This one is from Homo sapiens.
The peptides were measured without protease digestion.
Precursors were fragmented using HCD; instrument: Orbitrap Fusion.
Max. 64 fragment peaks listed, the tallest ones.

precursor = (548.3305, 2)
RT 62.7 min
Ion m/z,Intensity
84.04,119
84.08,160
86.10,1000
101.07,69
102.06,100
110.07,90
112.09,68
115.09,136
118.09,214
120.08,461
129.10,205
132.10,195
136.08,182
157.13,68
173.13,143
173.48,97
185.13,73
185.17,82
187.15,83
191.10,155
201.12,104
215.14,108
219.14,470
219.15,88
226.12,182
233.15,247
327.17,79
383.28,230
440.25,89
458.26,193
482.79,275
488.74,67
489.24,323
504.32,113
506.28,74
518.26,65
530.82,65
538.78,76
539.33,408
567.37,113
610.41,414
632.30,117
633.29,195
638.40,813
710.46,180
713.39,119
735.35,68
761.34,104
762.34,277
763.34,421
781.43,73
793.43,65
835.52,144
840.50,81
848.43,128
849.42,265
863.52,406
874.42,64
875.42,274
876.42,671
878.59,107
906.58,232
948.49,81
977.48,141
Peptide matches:
* RLLPSAPQTL, very strong
Calculated mass: 1094.6448 Da
Error: +1.5 ppm
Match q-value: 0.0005
Protein match: Protein transport protein Sec16A (SEC16A, O15027)
Precursor neutral mass: 1094.646 Da
Stretches of unproven order: R1-L3, P4-S5, P7-Q8
Interpreted peaks:
| m/z | ion |
|---|---|
| 132.10 | y1+ |
| 233.15 | y2+ |
| 458.26 | y4+ |
| 713.39 | y7+ |
| 383.28 | b3+ |
| 567.37 | b5+ |
| 638.40 | b6+ |
| 863.52 | b8+ |
| 482.79 | b9++ |
| 215.14 | y2-H2O+ |
| 440.25 | y4-H2O+ |
| 610.41 | a6+ |
| 835.52 | a8+ |
| 539.33 | prec-H2O++ |
| 327.17 | internal PQT |
| 84.04 | immonium Q-NH3 |
| 86.10 | immonium L/I |
| 101.07 | immonium Q |
| 112.09 | immonium R-NH3 |